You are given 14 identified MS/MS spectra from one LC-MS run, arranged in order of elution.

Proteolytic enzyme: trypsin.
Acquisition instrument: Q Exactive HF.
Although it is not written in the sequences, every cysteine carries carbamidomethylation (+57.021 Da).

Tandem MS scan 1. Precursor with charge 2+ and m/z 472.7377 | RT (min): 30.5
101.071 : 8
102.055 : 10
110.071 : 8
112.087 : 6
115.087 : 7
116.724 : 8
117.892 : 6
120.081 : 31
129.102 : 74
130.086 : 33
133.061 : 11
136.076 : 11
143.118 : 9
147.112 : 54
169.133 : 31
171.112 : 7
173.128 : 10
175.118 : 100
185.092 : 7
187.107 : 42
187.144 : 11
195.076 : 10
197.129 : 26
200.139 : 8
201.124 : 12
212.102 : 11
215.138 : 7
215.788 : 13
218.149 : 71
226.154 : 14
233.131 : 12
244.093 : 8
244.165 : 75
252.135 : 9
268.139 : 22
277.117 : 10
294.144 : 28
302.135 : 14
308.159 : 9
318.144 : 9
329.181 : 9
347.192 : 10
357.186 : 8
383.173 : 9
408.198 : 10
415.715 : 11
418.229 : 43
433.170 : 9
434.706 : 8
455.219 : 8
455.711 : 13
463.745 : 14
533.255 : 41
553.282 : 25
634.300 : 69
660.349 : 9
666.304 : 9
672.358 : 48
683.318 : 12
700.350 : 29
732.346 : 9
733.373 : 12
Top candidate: NPVTDAEAK
ID confidence: 99%
Backbone bonds with an ion: 8 of 8
Order taken from the database: none
Fragment matches:
mz,ion
147.112,y(1)
218.149,y(2)
347.192,y(3)
418.229,y(4)
533.255,y(5)
634.300,y(6)
733.373,y(7)
415.715,y(8)++
212.102,b(2)
129.102,y(1)-H2O
130.086,y(1)-NH3
200.139,y(2)-H2O
201.124,y(2)-NH3
329.181,y(3)-H2O
195.076,b(2)-NH3
294.144,b(3)-NH3
102.055,imm E

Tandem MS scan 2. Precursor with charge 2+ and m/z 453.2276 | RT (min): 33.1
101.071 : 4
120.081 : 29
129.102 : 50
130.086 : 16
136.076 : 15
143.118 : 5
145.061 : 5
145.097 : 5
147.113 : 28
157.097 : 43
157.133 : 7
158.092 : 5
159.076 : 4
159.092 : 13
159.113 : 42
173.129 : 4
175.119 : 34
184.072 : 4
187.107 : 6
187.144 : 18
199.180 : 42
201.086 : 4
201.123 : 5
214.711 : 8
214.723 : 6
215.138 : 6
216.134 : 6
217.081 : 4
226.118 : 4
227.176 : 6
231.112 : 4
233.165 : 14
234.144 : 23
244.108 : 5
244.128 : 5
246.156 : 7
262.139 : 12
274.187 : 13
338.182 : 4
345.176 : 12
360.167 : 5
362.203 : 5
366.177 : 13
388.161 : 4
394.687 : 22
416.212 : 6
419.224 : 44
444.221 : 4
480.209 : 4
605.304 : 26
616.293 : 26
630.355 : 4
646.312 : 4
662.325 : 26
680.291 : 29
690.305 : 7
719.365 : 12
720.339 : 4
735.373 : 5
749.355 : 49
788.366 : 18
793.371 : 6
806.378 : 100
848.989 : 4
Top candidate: VGSGWGQSK
ID confidence: 99%
Backbone bonds with an ion: 8 of 8
Order taken from the database: none
Fragment matches:
mz,ion
147.113,y(1)
234.144,y(2)
362.203,y(3)
419.224,y(4)
605.304,y(5)
662.325,y(6)
749.355,y(7)
806.378,y(8)
157.097,b(2)
244.128,b(3)
130.086,y(1)-NH3
345.176,y(3)-NH3
366.177,y(7)-H2O++
788.366,y(8)-H2O
394.687,y(8)-H2O++
226.118,b(3)-H2O
129.102,a(2)
216.134,a(3)
444.221,prec-H2O++
145.061,internal GS
244.108,internal GW
388.161,internal GSGW
101.071,imm Q
159.092,imm W

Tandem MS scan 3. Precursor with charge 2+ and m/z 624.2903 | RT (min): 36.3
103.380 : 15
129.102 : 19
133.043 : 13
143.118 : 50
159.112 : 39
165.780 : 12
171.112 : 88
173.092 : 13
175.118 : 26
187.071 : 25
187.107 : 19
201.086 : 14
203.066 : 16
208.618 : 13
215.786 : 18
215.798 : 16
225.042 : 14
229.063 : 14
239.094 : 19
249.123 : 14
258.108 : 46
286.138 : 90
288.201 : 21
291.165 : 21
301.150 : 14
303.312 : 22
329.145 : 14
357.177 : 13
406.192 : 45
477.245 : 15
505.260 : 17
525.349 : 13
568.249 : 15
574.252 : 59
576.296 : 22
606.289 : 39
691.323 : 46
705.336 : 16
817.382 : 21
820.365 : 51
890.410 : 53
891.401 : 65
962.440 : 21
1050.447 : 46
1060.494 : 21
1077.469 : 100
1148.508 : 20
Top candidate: VADAAEDAVDSGK
ID confidence: 99%
Backbone bonds with an ion: 10 of 12
Order taken from the database: S11-K13
Fragment matches:
mz,ion
291.165,y(3)
406.192,y(4)
505.260,y(5)
576.296,y(6)
691.323,y(7)
820.365,y(8)
891.401,y(9)
962.440,y(10)
1077.469,y(11)
1148.508,y(12)
171.112,b(2)
286.138,b(3)
357.177,b(4)
129.102,y(1)-H2O
187.107,y(2)-NH3
143.118,a(2)
173.092,internal AE-CO
187.071,internal AD
201.086,internal AE
203.066,internal DS
258.108,internal ADA
329.145,internal ADAA

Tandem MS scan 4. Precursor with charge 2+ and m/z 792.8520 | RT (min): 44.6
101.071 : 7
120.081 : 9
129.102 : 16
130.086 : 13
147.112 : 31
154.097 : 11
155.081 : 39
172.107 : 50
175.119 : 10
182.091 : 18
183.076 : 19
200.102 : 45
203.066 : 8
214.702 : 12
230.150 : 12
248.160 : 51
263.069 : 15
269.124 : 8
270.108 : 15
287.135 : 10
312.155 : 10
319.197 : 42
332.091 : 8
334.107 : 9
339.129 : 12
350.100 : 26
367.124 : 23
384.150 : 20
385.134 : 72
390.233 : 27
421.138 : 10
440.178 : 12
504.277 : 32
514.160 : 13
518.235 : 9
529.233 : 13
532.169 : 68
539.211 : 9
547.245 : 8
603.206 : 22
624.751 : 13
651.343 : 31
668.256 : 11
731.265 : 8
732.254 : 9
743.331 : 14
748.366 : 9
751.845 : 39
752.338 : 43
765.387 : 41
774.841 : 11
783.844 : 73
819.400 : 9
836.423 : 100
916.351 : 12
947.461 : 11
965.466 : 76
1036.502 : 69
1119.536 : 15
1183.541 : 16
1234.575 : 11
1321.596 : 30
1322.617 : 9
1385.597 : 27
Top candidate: QASDM(+15.99)AEANFNAATK
ID confidence: 99%
Backbone bonds with an ion: 13 of 14
Order taken from the database: Q1-A2
Fragment matches:
mz,ion
147.112,y(1)
248.160,y(2)
319.197,y(3)
390.233,y(4)
504.277,y(5)
651.343,y(6)
765.387,y(7)
836.423,y(8)
965.466,y(9)
1036.502,y(10)
1183.541,y(11)
1385.597,y(13)
200.102,b(2)
287.135,b(3)
129.102,y(1)-H2O
130.086,y(1)-NH3
230.150,y(2)-H2O
748.366,y(7)-NH3
819.400,y(8)-NH3
947.461,y(9)-H2O
1119.536,y(11)-CH4SO
1321.596,y(13)-CH4SO
182.091,b(2)-H2O
183.076,b(2)-NH3
269.124,b(3)-H2O
270.108,b(3)-NH3
384.150,b(4)-H2O
385.134,b(4)-NH3
532.169,b(5)-NH3
603.206,b(6)-NH3
731.265,b(7)-H2O
732.254,b(7)-NH3
916.351,b(9)-H2O
101.071,a(1)
172.107,a(2)
783.844,prec-H2O++
203.066,internal SD
263.069,internal DM(+15.99)
332.091,internal SDM(+15.99)-H2O
334.107,internal DM(+15.99)A
350.100,internal SDM(+15.99)
421.138,internal ASDM(+15.99)
120.081,imm F

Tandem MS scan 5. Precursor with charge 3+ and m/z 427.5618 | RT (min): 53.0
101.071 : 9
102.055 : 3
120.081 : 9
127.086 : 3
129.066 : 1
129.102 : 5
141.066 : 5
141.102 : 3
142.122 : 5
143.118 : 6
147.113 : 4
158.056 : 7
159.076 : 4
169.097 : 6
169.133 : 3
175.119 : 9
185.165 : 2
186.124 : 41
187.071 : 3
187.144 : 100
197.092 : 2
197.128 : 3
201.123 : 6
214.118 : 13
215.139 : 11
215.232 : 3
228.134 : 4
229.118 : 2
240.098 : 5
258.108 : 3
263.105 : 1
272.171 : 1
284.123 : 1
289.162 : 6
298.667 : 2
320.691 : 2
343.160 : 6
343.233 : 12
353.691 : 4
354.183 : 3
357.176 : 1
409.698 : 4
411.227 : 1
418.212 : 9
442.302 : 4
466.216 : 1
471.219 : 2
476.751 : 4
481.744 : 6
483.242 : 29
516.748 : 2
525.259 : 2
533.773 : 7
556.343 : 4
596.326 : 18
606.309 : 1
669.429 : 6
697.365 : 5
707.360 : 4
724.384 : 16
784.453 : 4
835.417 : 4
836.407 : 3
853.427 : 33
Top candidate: TINVEQLGHNR
ID confidence: 99%
Backbone bonds with an ion: 8 of 10
Order taken from the database: T1-I2, G8-H9
Fragment matches:
mz,ion
175.119,y(1)
289.162,y(2)
483.242,y(4)
596.326,y(5)
298.667,y(5)++
724.384,y(6)
853.427,y(7)
476.751,y(8)++
533.773,y(9)++
215.139,b(2)
466.216,y(4)-NH3
707.360,y(6)-NH3
354.183,y(6)-NH3++
835.417,y(7)-H2O
836.407,y(7)-NH3
418.212,y(7)-H2O++
525.259,y(9)-NH3++
197.128,b(2)-H2O
411.227,b(4)-NH3
187.144,a(2)
186.124,internal NV-CO
201.123,internal VE-CO
214.118,internal NV
228.134,internal IN
229.118,internal VE
240.098,internal EQ-H2O
258.108,internal EQ
343.160,internal NVE
357.176,internal VEQ
471.219,internal NVEQ
101.071,imm Q
102.055,imm E
Probably co-isolated: ADLNVPVK (2+), giving y(1) 147.113, b(2) 187.071, y(3) 343.233, y(4) 442.302, y(5) 556.343, y(6) 669.429, y(7) 784.453

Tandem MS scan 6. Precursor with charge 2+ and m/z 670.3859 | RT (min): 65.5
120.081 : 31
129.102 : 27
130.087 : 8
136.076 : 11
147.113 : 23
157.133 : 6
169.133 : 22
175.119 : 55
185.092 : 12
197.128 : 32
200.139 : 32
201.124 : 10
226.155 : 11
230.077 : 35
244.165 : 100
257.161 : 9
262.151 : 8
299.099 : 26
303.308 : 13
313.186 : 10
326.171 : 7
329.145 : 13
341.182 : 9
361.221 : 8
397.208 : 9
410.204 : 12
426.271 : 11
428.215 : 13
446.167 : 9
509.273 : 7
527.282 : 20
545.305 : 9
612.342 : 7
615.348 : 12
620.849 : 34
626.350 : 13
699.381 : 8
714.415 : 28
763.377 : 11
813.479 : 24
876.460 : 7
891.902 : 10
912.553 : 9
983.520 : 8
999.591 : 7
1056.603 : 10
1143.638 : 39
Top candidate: VPSGSVVVSGNIPK
ID confidence: 99%
Backbone bonds with an ion: 11 of 13
Order taken from the database: S9-N11
Fragment matches:
mz,ion
147.113,y(1)
244.165,y(2)
615.348,y(6)
714.415,y(7)
813.479,y(8)
912.553,y(9)
999.591,y(10)
1056.603,y(11)
1143.638,y(12)
620.849,y(13)++
197.128,b(2)
341.182,b(4)
428.215,b(5)
527.282,b(6)
626.350,b(7)
983.520,b(11)
129.102,y(1)-H2O
130.087,y(1)-NH3
226.155,y(2)-H2O
612.342,y(13)-NH3++
410.204,b(5)-H2O
509.273,b(6)-H2O
169.133,a(2)
313.186,a(4)
185.092,internal PS
329.145,internal PSGS

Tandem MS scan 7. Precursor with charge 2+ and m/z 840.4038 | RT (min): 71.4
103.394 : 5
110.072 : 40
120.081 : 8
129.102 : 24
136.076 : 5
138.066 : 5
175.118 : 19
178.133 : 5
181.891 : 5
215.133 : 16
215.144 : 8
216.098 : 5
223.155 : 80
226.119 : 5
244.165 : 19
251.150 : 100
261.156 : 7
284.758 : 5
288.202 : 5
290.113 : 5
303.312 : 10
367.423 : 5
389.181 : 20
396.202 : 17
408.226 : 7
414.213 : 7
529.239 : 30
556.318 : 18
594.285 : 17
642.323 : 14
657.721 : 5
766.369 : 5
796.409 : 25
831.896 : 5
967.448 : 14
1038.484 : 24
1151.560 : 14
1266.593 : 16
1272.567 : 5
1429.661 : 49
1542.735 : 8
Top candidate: HLYDIASNTAGEFNK
ID confidence: 99%
Backbone bonds with an ion: 10 of 14
Order taken from the database: S7-N8, T9-A10, G11-E12, N14-K15
Fragment matches:
mz,ion
261.156,y(2)
408.226,y(3)
594.285,y(5)
766.369,y(7)
967.448,y(9)
1038.484,y(10)
1151.560,y(11)
1266.593,y(12)
1429.661,y(13)
1542.735,y(14)
251.150,b(2)
414.213,b(3)
529.239,b(4)
642.323,b(5)
1272.567,b(12)
129.102,y(1)-H2O
396.202,b(3)-H2O
223.155,a(2)
831.896,prec-NH3++
216.098,internal NT
110.072,imm H
120.081,imm F
136.076,imm Y

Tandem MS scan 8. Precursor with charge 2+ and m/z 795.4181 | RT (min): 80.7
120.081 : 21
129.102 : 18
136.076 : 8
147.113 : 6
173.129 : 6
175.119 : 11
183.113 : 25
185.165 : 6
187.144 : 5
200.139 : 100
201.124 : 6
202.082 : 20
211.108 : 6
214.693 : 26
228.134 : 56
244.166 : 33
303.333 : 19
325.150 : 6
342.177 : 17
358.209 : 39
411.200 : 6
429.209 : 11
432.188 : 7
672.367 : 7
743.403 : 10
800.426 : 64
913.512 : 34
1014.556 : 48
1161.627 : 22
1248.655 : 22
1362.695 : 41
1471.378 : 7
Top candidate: NINSFTLGAQSVNPK
ID confidence: 99%
Backbone bonds with an ion: 11 of 14
Order taken from the database: N1-I2, Q10-V12
Fragment matches:
mz,ion
147.113,y(1)
244.166,y(2)
358.209,y(3)
672.367,y(6)
743.403,y(7)
800.426,y(8)
913.512,y(9)
1014.556,y(10)
1161.627,y(11)
1248.655,y(12)
1362.695,y(13)
228.134,b(2)
342.177,b(3)
429.209,b(4)
129.102,y(1)-H2O
211.108,b(2)-NH3
325.150,b(3)-NH3
411.200,b(4)-H2O
200.139,a(2)
202.082,internal NS
120.081,imm F

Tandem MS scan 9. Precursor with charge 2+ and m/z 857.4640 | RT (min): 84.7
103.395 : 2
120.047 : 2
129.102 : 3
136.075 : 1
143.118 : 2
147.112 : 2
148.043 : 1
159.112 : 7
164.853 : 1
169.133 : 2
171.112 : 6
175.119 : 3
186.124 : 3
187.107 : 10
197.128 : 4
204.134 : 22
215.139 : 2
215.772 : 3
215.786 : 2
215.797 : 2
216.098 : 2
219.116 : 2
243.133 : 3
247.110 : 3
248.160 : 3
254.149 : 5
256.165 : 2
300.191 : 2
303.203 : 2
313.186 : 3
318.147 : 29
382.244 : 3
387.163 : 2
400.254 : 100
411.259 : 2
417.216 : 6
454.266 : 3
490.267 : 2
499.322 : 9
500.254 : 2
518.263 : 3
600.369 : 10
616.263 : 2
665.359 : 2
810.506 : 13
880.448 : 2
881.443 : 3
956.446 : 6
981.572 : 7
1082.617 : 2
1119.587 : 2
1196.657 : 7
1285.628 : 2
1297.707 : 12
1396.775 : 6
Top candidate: GLM(+15.99)VTNTGNPITVPVGK
ID confidence: 99%
Backbone bonds with an ion: 13 of 16
Order taken from the database: G1-L2, G8-N9, P10-I11
Fragment matches:
mz,ion
147.112,y(1)
204.134,y(2)
303.203,y(3)
400.254,y(4)
499.322,y(5)
600.369,y(6)
810.506,y(8)
981.572,y(10)
1082.617,y(11)
1196.657,y(12)
1297.707,y(13)
1396.775,y(14)
171.112,b(2)
318.147,b(3)
417.216,b(4)
518.263,b(5)
129.102,y(1)-H2O
186.124,y(2)-H2O
187.107,y(2)-NH3
382.244,y(4)-H2O
454.266,y(9)-NH3++
254.149,b(3)-CH4SO
500.254,b(5)-H2O
143.118,a(2)
490.267,a(5)
169.133,internal VP-CO
197.128,internal VP
215.139,internal IT
216.098,internal TN
219.116,internal M(+15.99)V-CO
247.110,internal M(+15.99)V
387.163,internal NTGN
411.259,internal PITV

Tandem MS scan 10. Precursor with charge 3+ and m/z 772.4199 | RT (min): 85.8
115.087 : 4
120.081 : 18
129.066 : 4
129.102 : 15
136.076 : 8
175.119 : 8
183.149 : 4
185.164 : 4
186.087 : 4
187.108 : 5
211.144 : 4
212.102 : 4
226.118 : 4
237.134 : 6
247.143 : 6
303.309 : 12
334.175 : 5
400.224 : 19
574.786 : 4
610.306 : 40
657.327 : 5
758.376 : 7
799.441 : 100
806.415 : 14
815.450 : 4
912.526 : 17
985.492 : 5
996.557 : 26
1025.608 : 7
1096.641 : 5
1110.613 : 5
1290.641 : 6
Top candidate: VHLEQAQVENAALIPQQAVTR
ID confidence: 90%
Backbone bonds with an ion: 8 of 20
Order taken from the database: V1-H2, L3-Q7, V8-N10, P15-T20
Fragment matches:
mz,ion
175.119,y(1)
799.441,y(7)
400.224,y(7)++
912.526,y(8)
1025.608,y(9)
1096.641,y(10)
237.134,b(2)
806.415,b(7)
574.786,b(10)++
610.306,b(11)++
1290.641,b(12)
183.149,internal IP-CO
186.087,internal NA
211.144,internal IP
226.118,internal PQ

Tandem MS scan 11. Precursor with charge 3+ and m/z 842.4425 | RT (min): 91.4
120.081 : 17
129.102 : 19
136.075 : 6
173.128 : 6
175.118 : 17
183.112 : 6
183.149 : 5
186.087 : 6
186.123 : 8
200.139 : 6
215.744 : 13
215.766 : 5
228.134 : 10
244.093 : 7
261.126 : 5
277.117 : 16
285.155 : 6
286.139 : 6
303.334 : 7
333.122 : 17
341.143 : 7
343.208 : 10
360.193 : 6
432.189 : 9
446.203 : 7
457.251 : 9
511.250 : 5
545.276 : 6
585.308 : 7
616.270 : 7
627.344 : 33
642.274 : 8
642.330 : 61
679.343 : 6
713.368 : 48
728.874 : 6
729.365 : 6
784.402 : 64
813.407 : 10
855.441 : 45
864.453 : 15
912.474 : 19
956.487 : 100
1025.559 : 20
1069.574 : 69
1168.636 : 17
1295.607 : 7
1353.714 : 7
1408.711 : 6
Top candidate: VGKDQVGEVIM(+15.99)GQVLTAAAGQNPAR
ID confidence: 99%
Backbone bonds with an ion: 16 of 24
Order taken from the database: V1-V6, G7-E8, G12-Q13, P23-A24
Fragment matches:
mz,ion
175.118,y(1)
343.208,y(3)
457.251,y(4)
585.308,y(5)
642.330,y(6)
713.368,y(7)
784.402,y(8)
855.441,y(9)
956.487,y(10)
1069.574,y(11)
1168.636,y(12)
1353.714,y(14)
627.344,b(6)
813.407,b(8)
912.474,b(9)
1025.559,b(10)
679.343,b(13)++
728.874,b(14)++
511.250,b(5)-NH3
129.102,a(2)
186.087,internal GQ
186.123,internal GK
200.139,internal QV-CO
228.134,internal QV
244.093,internal DQ
261.126,internal IM(+15.99)
285.155,internal QVG
286.139,internal VGE
333.122,internal M(+15.99)GQ
360.193,internal VIM(+15.99)
432.189,internal M(+15.99)GQV
446.203,internal IM(+15.99)GQ

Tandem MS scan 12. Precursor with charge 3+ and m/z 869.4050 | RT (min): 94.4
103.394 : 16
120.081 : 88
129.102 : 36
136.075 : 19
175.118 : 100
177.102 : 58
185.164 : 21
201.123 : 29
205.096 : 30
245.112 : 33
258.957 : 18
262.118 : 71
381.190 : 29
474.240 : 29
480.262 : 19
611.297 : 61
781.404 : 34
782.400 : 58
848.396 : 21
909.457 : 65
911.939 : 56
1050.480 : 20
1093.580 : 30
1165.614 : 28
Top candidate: GFGFVEM(+15.99)GSDAEAQAAIQGLHGQNR
ID confidence: 90%
Backbone bonds with an ion: 10 of 24
Order taken from the database: G1-F2, F4-M7, G8-D10, A11-A15, A16-I17, G19-L20, G22-N24
Fragment matches:
mz,ion
175.118,y(1)
474.240,y(4)
611.297,y(5)
781.404,y(7)
909.457,y(8)
1093.580,y(10)
782.400,y(15)++
911.939,y(18)++
205.096,b(2)
262.118,b(3)
177.102,a(2)
120.081,imm F

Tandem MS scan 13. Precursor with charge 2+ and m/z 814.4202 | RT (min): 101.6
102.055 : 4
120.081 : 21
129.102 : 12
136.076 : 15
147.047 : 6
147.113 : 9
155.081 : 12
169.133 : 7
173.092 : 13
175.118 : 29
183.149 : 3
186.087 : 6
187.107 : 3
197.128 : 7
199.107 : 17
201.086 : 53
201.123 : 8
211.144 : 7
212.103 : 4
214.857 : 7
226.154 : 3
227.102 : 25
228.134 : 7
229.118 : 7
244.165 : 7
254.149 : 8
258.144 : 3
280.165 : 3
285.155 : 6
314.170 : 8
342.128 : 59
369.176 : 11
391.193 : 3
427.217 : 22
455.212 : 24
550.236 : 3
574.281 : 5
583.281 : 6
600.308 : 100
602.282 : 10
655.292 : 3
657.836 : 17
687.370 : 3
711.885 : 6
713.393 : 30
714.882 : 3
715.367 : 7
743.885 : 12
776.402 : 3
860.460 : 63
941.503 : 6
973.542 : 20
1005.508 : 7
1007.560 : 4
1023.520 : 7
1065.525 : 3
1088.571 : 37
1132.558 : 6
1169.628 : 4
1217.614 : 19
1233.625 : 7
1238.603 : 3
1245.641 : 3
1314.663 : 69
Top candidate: AEIPEDIFLPQAER
ID confidence: 99%
Backbone bonds with an ion: 9 of 13
Order taken from the database: A1-E2, P10-E13
Fragment matches:
mz,ion
175.118,y(1)
600.308,y(5)
713.393,y(6)
860.460,y(7)
973.542,y(8)
1088.571,y(9)
1217.614,y(10)
1314.663,y(11)
657.836,y(11)++
201.086,b(2)
314.170,b(3)
655.292,b(6)
583.281,y(5)-NH3
173.092,a(2)
183.149,internal IP-CO
199.107,internal PE-CO
201.123,internal DI-CO
211.144,internal IP
227.102,internal PE
229.118,internal DI
342.128,internal PED
455.212,internal IPED
602.282,internal PEDIF
715.367,internal PEDIFL
102.055,imm E
120.081,imm F

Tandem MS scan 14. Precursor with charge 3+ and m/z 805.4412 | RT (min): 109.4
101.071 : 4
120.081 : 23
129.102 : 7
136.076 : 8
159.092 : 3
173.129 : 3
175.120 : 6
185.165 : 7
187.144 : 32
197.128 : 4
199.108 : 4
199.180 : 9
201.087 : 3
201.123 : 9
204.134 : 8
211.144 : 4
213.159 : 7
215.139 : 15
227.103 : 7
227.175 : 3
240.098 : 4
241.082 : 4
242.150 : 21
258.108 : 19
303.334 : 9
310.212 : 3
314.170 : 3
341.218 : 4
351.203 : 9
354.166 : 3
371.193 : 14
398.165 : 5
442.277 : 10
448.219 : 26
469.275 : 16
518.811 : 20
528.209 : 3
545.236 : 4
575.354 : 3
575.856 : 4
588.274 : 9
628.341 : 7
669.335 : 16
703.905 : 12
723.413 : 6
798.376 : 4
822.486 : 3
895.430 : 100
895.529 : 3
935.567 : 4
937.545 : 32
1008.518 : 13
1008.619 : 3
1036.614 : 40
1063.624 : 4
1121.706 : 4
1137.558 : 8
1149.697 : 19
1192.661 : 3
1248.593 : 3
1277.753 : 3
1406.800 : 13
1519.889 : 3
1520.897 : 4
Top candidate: TIEQRPLVVLQEIPEGNFFGK
ID confidence: 99%
Backbone bonds with an ion: 12 of 20
Order taken from the database: T1-I2, E3-R5, P6-V8, G16-F18, G20-K21
Fragment matches:
mz,ion
204.134,y(2)
351.203,y(3)
669.335,y(6)
798.376,y(7)
895.430,y(8)
448.219,y(8)++
1008.518,y(9)
1137.558,y(10)
215.139,b(2)
628.341,b(5)
937.545,b(8)
469.275,b(8)++
1036.614,b(9)
518.811,b(9)++
1149.697,b(10)
575.354,b(10)++
1277.753,b(11)
1406.800,b(12)
703.905,b(12)++
1519.889,b(13)
129.102,y(1)-H2O
1248.593,y(11)-NH3
197.128,b(2)-H2O
187.144,a(2)
1008.619,a(9)
1121.706,a(10)
185.165,internal LV-CO
199.108,internal PE-CO
211.144,internal PL
213.159,internal LV
227.103,internal PE
240.098,internal EQ-H2O
242.150,internal LQ
258.108,internal EQ
310.212,internal PLV
341.218,internal VLQ
371.193,internal IEQ
398.165,internal PEGN
545.236,internal PEGNF
101.071,imm Q
120.081,imm F
575.856,b(10)++ iso1
1520.897,b(13) iso1